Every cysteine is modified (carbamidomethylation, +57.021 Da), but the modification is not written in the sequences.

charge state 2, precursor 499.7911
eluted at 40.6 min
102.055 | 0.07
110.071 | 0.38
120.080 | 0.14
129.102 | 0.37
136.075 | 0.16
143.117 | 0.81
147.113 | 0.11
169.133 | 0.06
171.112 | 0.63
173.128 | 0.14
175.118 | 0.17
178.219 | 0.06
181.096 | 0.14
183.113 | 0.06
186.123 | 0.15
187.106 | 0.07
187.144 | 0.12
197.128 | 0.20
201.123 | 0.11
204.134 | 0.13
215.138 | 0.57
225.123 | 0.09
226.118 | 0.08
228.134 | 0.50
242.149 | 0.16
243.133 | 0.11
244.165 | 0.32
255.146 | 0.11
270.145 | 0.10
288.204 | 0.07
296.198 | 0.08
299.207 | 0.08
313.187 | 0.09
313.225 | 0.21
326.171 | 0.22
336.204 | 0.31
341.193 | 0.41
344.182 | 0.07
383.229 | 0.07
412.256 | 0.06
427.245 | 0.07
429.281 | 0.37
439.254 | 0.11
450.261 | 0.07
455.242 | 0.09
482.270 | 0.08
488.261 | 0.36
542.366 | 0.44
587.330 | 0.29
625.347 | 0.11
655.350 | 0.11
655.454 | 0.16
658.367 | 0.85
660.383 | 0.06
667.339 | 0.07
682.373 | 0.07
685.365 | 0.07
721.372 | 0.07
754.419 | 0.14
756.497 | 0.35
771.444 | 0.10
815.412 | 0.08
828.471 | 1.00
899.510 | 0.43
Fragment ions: {"828.47": "y8", "658.37": "y6", "143.12": "a2", "171.11": "b2", "228.13": "b3", "899.51": "y9", "341.19": "y3", "110.07": "immonium H", "129.10": "y1-H2O", "488.26": "y4", "587.33": "y5", "242.15": "internal-AGL", "186.12": "y2-H2O", "120.08": "immonium F", "754.42": "y7-NH3", "204.13": "y2", "147.11": "y1", "771.44": "y7", "313.19": "internal-AGLA", "455.24": "internal-AVFH", "450.26": "y9^2", "187.11": "y2-NH3", "412.26": "b5"}
Leading candidate: VAGLAVFHGK
Estimated probability: 99%
Mods: none
Molecular formula: C47H75N13O11
Precursor mass error: -3.3 ppm
Cleavages seen: 9 of 9
Protein match: E3 ubiquitin-protein ligase NEDD4-like (NEDD4L, Q96PU5)
Organism: Homo sapiens
Order taken from the database: none

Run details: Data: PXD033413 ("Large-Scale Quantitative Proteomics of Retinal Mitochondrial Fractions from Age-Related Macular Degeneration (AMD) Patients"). The sample was prepared from Homo sapiens. Recorded for this sample: material: retinal pigment epithelium, organelle-enriched fraction; clinical group: early AMD (Minnesota Grading System stage 2). Cleaved with trypsin. What were the spectra measured on? Orbitrap Fusion Lumos.